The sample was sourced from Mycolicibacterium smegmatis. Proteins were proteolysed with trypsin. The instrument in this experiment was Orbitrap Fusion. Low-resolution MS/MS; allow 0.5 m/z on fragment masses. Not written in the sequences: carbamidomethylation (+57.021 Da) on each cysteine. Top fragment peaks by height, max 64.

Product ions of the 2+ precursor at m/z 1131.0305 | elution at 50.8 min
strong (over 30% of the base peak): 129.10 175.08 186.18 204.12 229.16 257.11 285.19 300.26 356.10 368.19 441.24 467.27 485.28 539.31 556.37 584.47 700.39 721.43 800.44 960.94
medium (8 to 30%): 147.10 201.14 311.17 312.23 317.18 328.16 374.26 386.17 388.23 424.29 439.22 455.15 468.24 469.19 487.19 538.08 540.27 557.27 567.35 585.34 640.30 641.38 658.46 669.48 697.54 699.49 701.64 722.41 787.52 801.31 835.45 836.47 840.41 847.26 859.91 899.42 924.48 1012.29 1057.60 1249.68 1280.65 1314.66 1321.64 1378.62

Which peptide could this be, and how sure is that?
1. VEAGQVIADGPCTQNGEM(ox)ALGK (prob. 0.99)

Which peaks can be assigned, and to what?
y1-H2O (129.10); y1 (147.10); y2-H2O (186.18); a2 (201.14); y2 (204.12); b2 (229.16); b3 (300.26); y3 (317.18); y4 (388.23); b5-H2O (467.27); b5 (485.28); a6 (556.37); b6-NH3 (567.35); b6 (584.47); b6 iso1 (585.34); a7 (669.48); b7 (697.54); y7 (721.43); y8 (835.45); b13-H2O (1280.65); y12 (1321.64); y13 (1378.62)